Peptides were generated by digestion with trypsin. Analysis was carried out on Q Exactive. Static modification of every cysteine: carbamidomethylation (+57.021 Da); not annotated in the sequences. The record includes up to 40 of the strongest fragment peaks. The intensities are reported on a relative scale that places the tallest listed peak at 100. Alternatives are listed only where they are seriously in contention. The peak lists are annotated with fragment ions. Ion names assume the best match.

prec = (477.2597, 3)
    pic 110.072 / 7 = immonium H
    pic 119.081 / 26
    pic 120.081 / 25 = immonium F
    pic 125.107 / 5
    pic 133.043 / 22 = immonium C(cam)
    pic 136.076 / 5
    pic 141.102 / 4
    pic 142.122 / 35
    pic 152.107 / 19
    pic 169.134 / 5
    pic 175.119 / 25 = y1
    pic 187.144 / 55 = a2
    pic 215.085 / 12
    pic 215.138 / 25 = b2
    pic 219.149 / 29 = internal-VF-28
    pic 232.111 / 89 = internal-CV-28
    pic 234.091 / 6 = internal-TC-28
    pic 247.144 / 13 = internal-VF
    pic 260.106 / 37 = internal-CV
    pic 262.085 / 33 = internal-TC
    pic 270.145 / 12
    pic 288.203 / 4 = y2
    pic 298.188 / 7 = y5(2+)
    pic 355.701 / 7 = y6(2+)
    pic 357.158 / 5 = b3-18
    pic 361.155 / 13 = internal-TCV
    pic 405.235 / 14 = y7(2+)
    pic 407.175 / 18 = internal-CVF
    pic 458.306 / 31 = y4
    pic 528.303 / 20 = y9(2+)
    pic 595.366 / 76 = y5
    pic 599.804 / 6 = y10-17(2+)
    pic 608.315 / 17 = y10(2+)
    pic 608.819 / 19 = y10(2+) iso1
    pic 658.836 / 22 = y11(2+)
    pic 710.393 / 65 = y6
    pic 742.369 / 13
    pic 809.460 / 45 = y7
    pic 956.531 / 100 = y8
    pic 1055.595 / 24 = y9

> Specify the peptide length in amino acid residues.
Peptide length = 12 residues.

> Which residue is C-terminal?
Arginine, symbol R.

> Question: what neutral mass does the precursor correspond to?
Result 1428.757 Da; calc: (m/z − 1.00728) × 3.

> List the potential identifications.
LTCVFVDHGLLR
Certainty: 99%
Not ruled out: -